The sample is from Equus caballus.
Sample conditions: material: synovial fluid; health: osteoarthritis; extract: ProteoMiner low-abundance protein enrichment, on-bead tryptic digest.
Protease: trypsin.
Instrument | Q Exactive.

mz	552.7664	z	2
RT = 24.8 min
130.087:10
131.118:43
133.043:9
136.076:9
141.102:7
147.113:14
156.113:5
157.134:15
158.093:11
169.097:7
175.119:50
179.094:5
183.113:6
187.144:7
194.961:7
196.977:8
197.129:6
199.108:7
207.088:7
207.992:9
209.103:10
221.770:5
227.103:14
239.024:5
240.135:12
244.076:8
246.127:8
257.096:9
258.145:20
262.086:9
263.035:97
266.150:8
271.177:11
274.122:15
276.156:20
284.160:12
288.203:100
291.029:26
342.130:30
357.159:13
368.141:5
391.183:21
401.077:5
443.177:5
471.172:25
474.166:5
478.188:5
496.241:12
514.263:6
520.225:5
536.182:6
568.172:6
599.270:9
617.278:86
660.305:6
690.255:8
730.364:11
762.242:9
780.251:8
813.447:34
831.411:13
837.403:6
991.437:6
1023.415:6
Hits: {"IC[+57.0215]TLPEDEK": "near certain, 99%"}
Formula: C46H77N11O18S | Calculated monoisotopic mass: 1103.5169 Da | Mass error: +1.2 ppm | Share of listed intensity explained: 32% | Cleavages seen: 8 of 8 | Source protein: Albumin (ALB, P35747) | Taxon: Equus caballus
Peak assignments:
- 617.278: y5+
- 342.130: internal PED
- 471.172: internal PEDE
- 391.183: y3+
- 276.156: y2+
- 258.145: y2-H2O+
- 274.122: b2+
- 147.113: y1+
- 831.411: y7+
- 357.159: b3-H2O+
- 730.364: y6+
- 130.087: y1-NH3+
- 133.043: immonium C(cam)
- 599.270: y5-H2O+
- 246.127: a2+
- 991.437: y8+
- 520.225: y4+